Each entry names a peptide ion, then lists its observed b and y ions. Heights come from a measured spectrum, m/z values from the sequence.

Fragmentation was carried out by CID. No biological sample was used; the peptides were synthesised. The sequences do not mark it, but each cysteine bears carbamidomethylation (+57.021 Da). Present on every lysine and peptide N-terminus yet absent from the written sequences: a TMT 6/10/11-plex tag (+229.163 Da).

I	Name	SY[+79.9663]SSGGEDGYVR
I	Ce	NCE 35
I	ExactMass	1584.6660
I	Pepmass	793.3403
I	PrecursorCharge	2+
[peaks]
274.187  2 (y_2)
317.202  2 (b_1)
437.251  2 (y_3)
494.272  100 (y_4)
560.232  2 (b_2)
609.299  16 (y_5)
647.264  4 (b_3)
734.296  4 (b_4)
738.342  3 (y_6)
848.339  5 (b_6)
852.385  9 (y_8)
939.417  6 (y_9)
977.381  20 (b_7)
1026.449  6 (y_10)
1092.408  95 (b_8)
1149.430  8 (b_9)
1269.478  3 (y_11)
1312.493  10 (b_10)
1411.562  11 (b_11)
//

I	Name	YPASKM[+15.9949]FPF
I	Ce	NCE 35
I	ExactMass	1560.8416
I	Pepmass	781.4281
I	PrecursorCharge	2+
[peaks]
263.139  10 (y_2)
393.234  92 (b_1)
410.207  5 (y_3)
490.286  3 (b_2)
503.310  27 (b_5(2+))
561.323  8 (b_3)
576.828  35 (b_6(2+))
585.315  28 (y_8(2+))
648.355  8 (b_4)
650.362  90 (b_7(2+))
698.889  27 (b_8(2+))
914.501  3 (y_5)
1001.533  8 (y_6)
1005.613  5 (b_5)
1072.570  3 (y_7)
1152.649  5 (b_6)
1169.623  100 (y_8)
1299.717  3 (b_7)
//

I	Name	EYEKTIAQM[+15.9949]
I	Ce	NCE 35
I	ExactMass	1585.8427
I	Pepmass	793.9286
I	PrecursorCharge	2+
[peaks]
359.213  6 (b_1)
365.149  2 (y_3)
504.792  2 (b_4(2+))
522.276  3 (b_2)
533.294  2 (y_7(2+))
555.316  9 (b_5(2+))
579.281  2 (y_5)
611.858  33 (b_6(2+))
647.376  42 (b_7(2+))
651.319  10 (b_3)
711.406  100 (b_8(2+))
936.539  3 (y_6)
1008.577  2 (b_4)
1065.581  2 (y_7)
1109.624  1 (b_5)
1222.708  7 (b_6)
1228.645  3 (y_8)
1293.745  10 (b_7)
1421.804  1 (b_8)
//